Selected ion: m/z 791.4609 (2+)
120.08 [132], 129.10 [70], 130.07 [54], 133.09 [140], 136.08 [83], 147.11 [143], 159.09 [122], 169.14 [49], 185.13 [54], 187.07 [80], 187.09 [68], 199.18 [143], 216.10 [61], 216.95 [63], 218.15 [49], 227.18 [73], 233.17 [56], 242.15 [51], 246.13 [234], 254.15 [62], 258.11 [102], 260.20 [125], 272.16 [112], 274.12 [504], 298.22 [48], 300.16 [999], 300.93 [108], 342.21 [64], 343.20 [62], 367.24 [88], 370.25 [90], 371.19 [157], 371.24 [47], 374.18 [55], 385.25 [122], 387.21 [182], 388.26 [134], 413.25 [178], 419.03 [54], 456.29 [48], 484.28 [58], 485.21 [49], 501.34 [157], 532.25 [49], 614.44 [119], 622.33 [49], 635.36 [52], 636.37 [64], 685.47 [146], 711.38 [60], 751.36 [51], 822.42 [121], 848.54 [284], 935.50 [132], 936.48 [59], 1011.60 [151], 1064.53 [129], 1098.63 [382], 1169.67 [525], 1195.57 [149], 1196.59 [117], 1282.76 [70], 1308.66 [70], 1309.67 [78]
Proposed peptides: {"ADLIASYYALLQLK": 0.99}
Mods: none
Explained intensity: 56%
Bond coverage: 12 of 13
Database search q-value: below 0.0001
Precursor neutral mass: 1580.907 Da
Residues whose order the peaks leave open: A1-D2
Assignments:
* 129.10 = y(1)-H2O
* 136.08 = immonium Y
* 147.11 = y(1)
* 185.13 = internal IA
* 187.07 = b(2)
* 199.18 = internal LI-CO
* 227.18 = internal LI
* 242.15 = internal LQ
* 260.20 = y(2)
* 272.16 = a(3)
* 298.22 = internal LIA
* 300.16 = b(3)
* 342.21 = internal DLI
* 370.25 = y(3)-H2O
* 371.24 = y(3)-NH3
* 385.25 = a(4)
* 388.26 = y(3)
* 413.25 = b(4)
* 456.29 = a(5)
* 484.28 = b(5)
* 485.21 = internal ASYY
* 501.34 = y(4)
* 614.44 = y(5)
* 685.47 = y(6)
* 848.54 = y(7)
* 1011.60 = y(8)
* 1098.63 = y(9)
* 1169.67 = y(10)
* 1282.76 = y(11)

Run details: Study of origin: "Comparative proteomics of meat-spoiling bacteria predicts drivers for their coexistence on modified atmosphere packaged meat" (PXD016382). Sample details: material: bacterial cells; medium: meat simulation medium; time: exponential growth phase. The digest was prepared with trypsin. Spectra were recorded on Q Exactive HF-X using HCD fragmentation.